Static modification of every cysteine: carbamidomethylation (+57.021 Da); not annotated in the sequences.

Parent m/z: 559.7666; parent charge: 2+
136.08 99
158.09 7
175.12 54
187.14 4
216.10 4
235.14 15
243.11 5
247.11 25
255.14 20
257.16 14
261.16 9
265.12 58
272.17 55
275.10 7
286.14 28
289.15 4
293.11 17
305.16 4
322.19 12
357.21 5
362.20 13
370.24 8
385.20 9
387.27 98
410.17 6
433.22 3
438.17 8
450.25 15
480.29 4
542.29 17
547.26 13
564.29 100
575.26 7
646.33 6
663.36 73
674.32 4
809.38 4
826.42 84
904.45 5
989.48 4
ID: EYYVNQFR - almost certain, 99%
Mods: none; Matched intensity: 62%; Bonds covered: 7 of 7; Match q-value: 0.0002
Assigned peaks: imm Y (136.08), y(1)-NH3 (158.09), y(1) (175.12), internal NQ (243.11), a(2) (265.12), b(2)-H2O (275.10), b(2) (293.11), y(2)-NH3 (305.16), y(2) (322.19), y(3)-NH3 (433.22), b(3)-H2O (438.17), y(3) (450.25), y(4)-NH3 (547.26), y(4) (564.29), y(5)-NH3 (646.33), y(5) (663.36), y(6) (826.42), y(7) (989.48)

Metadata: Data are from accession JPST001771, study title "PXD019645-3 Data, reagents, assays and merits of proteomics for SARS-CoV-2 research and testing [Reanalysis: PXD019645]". Sample conditions: material: cells. Proteins were proteolysed with trypsin. MS instrument: Orbitrap Fusion Lumos.